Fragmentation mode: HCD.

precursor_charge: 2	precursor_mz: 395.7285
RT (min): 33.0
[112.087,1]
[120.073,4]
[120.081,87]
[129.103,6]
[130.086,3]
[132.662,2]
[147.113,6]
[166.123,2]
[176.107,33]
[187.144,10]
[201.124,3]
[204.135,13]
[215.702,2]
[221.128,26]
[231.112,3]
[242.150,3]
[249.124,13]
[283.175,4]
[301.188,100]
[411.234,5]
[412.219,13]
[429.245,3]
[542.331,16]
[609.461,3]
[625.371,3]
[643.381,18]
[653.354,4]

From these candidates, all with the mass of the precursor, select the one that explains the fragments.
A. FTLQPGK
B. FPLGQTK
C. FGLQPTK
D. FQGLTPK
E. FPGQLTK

FTLQPGK (A).

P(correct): 99%
Interpreted peaks: 120.08 (imm. F), 129.10 (y1-H2O), 130.09 (y1-NH3), 147.11 (y1), 204.14 (y2), 221.13 (a2), 231.11 (b2-H2O), 242.15 (internal-LQ), 249.12 (b2), 283.18 (y3-H2O), 301.19 (y3), 411.23 (y4-H2O), 412.22 (y4-NH3), 429.25 (y4), 542.33 (y5), 625.37 (y6-H2O), 643.38 (y6)